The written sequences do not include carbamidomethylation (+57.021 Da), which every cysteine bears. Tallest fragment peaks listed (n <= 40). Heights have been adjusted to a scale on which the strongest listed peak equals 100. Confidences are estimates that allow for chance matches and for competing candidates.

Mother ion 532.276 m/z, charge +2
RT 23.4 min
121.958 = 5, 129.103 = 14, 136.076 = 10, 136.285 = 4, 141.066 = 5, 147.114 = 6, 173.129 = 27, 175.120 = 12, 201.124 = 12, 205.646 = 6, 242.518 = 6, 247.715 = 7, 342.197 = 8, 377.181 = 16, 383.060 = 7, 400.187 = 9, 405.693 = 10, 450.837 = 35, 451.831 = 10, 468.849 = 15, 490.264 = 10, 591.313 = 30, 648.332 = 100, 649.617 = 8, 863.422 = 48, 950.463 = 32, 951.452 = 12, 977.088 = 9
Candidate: LSSQGTLSDR, almost certain
Calculated monoisotopic mass: 1062.5306 Da; Share of listed intensity explained: 61%; Species: Homo sapiens; Stretches of unproven order: S3-Q4, S8-D9
Marked peaks: 648.332 -> y6, 863.422 -> y8, 950.463 -> y9, 591.313 -> y5, 173.129 -> a2, 377.181 -> y3, 175.120 -> y1, 201.124 -> b2, 490.264 -> y4

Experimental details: Organism of origin: Homo sapiens. The fragments were produced by HCD.